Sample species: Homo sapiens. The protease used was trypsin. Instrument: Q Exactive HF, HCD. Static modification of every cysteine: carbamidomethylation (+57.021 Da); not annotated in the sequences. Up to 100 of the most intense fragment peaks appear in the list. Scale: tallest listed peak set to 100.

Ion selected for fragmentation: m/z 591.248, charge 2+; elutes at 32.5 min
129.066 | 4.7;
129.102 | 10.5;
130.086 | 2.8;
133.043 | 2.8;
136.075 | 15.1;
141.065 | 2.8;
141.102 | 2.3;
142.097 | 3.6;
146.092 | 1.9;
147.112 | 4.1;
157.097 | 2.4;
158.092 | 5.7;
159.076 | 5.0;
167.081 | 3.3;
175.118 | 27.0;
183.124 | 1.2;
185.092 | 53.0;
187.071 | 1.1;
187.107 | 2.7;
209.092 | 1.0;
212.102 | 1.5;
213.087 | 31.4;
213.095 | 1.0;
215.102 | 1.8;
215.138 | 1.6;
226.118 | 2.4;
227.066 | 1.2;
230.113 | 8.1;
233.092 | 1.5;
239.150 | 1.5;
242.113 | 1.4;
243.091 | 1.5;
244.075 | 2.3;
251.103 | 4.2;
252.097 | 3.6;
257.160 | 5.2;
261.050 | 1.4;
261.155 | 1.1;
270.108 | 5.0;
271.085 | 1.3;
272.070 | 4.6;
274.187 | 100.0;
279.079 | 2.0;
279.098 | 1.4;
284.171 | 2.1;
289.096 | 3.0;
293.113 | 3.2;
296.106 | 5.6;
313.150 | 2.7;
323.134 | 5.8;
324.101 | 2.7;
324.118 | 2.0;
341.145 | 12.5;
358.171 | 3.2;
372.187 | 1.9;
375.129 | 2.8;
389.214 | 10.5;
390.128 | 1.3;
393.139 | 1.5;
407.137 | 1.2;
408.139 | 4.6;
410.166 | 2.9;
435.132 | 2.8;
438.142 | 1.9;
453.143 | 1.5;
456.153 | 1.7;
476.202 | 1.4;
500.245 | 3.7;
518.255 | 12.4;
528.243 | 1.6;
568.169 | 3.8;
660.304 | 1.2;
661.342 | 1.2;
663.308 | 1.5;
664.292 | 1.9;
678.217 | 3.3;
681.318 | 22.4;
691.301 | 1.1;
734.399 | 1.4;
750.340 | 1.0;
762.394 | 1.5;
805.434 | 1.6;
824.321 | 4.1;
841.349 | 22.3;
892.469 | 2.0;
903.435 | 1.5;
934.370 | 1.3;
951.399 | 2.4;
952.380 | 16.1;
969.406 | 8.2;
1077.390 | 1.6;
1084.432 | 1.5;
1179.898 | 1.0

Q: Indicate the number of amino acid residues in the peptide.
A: 9 amino acid residues.

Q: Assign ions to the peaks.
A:
y1 +R 175.118
y2 +V 274.187
y3 +D 389.214
y4 +E 518.255
y5 +Y 681.318
y6 +C 841.349
y7 +Q 969.406
y8 +D 1084.432
b2 +(+26.02)-AD 213.087
b3 +Q 341.145
y1-NH3 158.092
y2-NH3 257.160
y3-NH3 372.187
y4-H2O 500.245
y5-H2O 663.308
y5-NH3 664.292
y6-NH3 824.321
y7-H2O 951.399
y7-NH3 952.380
y7-H2O^2 476.202
b3-H2O 323.134
b3-NH3 324.118
a2 185.092
a3 313.150
int(DV-CO) 187.107
int(DV) 215.102
int(QC) 289.096
int(YE) 293.113
int(CY-CO) 296.106
int(CY) 324.101
int(YED-H2O) 390.128
int(YED) 408.139
int(CYE-H2O) 435.132
int(CYE) 453.143
int(CYED) 568.169
imm C(cam) 133.043
imm Y 136.075

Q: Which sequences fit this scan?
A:
#1 (+26.02)-ADQCYEDVR [strong, 90%]

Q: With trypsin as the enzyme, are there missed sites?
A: No site was missed.

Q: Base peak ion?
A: Peak at m/z 274.187, assigned y2: the last 2 residues (VR), charge 1+.